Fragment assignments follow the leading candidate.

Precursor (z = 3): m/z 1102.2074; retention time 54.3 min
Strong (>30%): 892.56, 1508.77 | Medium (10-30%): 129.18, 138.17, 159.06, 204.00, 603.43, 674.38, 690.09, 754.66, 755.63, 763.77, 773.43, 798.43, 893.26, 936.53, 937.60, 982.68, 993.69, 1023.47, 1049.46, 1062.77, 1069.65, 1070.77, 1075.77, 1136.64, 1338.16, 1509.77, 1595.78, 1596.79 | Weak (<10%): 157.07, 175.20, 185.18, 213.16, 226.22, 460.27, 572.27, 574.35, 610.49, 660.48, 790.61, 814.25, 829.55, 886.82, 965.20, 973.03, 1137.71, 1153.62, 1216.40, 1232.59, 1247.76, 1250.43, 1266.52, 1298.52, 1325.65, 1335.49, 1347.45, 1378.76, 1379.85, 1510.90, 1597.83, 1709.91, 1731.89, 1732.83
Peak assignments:
* 175.20 = y1
* 603.43 = y6
* 674.38 = y7
* 773.43 = y8
* 936.53 = y9
* 1049.46 = y10
* 1508.77 = y15
* 1595.78 = y16
* 798.43 = y16++
* 892.56 = y25+++
* 185.18 = b2
* 572.27 = b6
* 1023.47 = b10
* 1136.64 = b11
* 1378.76 = b13
* 690.09 = b13++
* 1709.91 = b16
* 1266.52 = b24++
* 1232.59 = b12-H2O
* 157.07 = y1-H2O or a2
* 937.60 = y9 isotope
* 1137.71 = b11 isotope
* 1379.85 = b13 isotope
* 1509.77 = y15 isotope
Suggested sequence: AITSAQGEHQINQM[Oxidation]ALSPSGSMLYVASGNAVR
Conf.: 99%
Close rivals: nothing close
Molecular formula: C138H226N42O48S2; Mass error: +0.8 ppm; Explained intensity: 50%; Protein: Kinesin-like protein KIF21B (Kif21b, Q9QXL1); Position in protein: 1407-1438; Protein's organism: Mus musculus; Order not shown by the fragments: A1-I2, T3-Q6, E8-Q10, N12-Q13, M14-L16, P18-M22, S27-V31

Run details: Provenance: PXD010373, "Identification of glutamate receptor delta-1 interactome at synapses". Organism(s): Mus musculus. The sample: strain: Swiss; material: brain synaptic membrane fraction; time: postnatal day 15; extract: immunoprecipitation, on-bead tryptic digest. Digested with trypsin. Precursors were fragmented using HCD; instrument: Orbitrap Fusion Lumos. MS2 resolution: low (0.5 m/z tolerance).